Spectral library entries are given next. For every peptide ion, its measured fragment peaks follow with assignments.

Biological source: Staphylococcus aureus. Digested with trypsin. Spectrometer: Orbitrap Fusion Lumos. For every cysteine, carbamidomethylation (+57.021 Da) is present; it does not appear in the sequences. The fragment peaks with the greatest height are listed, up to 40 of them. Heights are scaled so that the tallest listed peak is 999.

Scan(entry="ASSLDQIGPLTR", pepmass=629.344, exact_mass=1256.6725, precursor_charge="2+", moz=[1100.594,1099.608,1057.524,1012.585,956.465,899.490,898.362,881.470,826.382,800.383,784.468,783.344,772.466,767.444,685.357,656.410,605.318,555.208,543.325,541.200,538.285,486.303,378.142,323.133,295.140,259.165,249.098,248.161,246.182,244.093,228.097,210.088,201.123,201.086,175.118,173.128,173.092,159.076,147.113,129.102], abundance=[65,151,98,124,264,939,76,120,72,512,461,57,75,140,86,494,54,67,999,67,61,225,111,74,64,52,143,61,53,54,162,56,92,64,61,77,91,105,93,76], ion=["","y(10)","","y(9)","","y(8)","","","","","y(7)","","","y(7)-17","","y(6)","","","y(5)","","","y(4)","","","","","","","","internal-DQ","b(3)-18","","internal-SL","","y(1)","internal-SL-28","","b(2)","",""])
Confidence: 0.99